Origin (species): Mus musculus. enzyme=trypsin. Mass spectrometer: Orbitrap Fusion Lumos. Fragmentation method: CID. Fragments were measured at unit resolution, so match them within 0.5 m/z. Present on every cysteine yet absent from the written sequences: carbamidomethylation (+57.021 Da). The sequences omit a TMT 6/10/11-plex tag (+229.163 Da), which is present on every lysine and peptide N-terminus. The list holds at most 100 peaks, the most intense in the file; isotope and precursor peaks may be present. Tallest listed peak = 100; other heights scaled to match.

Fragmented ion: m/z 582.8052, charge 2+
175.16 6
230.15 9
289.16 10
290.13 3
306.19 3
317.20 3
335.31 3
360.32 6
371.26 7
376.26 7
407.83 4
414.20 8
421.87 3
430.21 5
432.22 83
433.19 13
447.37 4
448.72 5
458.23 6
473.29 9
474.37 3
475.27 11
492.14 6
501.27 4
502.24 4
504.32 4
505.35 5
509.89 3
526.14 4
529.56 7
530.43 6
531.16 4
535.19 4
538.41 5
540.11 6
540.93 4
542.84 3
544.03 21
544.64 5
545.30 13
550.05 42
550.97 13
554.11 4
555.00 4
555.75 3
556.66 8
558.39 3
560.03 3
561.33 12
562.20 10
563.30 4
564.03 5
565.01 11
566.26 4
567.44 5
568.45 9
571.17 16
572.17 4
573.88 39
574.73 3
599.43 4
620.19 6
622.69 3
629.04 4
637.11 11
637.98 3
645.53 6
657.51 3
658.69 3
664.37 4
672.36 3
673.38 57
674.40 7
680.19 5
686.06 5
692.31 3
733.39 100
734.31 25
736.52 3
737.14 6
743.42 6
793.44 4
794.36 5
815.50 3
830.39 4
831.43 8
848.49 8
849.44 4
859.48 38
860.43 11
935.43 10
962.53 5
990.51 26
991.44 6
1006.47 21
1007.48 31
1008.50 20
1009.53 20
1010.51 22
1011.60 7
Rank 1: SDLQWMR (prob. 99%)
Molecular formula: C48[13C]4H82N13[15N]O14S
Error: -0.1 ppm
Matched intensity: 46%
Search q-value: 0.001
Source protein: Nebulin (Neb, A0A571BF58)
Peak assignments: y1 (175.16), y2-NH3 or a1 (289.16), y2 (306.19), b1 (317.20), b2-H2O (414.20), b2 (432.22), b2 13C (433.19), y3-NH3 (475.27), b3 (545.30), p-H2O++ (573.88), b4 (673.38), b4 13C (674.40), y5 (733.39), y5 13C (734.31), y6-H2O (830.39), y6 (848.49), y6 13C (849.44), b5 (859.48), b5 13C (860.43), b6 (990.51), b6 13C (991.44)